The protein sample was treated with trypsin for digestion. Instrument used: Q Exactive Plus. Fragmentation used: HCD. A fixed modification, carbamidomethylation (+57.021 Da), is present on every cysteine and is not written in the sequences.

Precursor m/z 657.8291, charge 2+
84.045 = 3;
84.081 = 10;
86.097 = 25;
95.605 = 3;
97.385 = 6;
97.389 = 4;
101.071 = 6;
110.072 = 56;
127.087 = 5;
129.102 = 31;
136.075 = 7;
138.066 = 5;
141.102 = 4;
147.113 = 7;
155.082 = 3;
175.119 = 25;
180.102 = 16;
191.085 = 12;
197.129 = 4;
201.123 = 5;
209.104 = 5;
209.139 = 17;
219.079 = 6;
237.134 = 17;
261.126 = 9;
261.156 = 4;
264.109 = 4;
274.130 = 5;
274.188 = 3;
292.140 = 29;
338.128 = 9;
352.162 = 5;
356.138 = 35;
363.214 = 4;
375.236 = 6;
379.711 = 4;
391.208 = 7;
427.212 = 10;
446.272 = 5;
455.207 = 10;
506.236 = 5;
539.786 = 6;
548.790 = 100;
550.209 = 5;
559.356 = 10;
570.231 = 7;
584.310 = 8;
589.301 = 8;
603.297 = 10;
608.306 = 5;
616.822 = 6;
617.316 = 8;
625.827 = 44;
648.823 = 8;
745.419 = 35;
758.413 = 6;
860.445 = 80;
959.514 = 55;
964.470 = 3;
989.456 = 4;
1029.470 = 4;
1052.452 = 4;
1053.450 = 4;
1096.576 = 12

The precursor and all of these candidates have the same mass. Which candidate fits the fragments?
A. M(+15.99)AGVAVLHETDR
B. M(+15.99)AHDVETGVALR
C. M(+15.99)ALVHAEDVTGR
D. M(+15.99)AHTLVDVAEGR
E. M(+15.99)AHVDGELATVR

E, that is, M(+15.99)AHVDGELATVR.

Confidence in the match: 99%
Assigned peaks:
84.045 E-H2O immonium
86.097 L/I immonium
110.072 H immonium
155.082 b2-CH4SO
175.119 y1
191.085 a2
201.123 int TV
209.104 int AH
209.139 int HV-CO
219.079 b2
237.134 int HV
274.188 y2
292.140 b3-CH4SO
338.128 b3-H2O
352.162 int HVD
356.138 b3
375.236 y3
391.208 b4-CH4SO
427.212 a4
446.272 y4
455.207 b4
506.236 b5-CH4SO
539.786 y10-H2O^2+
548.790 y10^2+
559.356 y5
570.231 b5
584.310 y11^2+
625.827 parent-CH4SO^2+
648.823 parent-H2O^2+
745.419 y7
860.445 y8
959.514 y9
1096.576 y10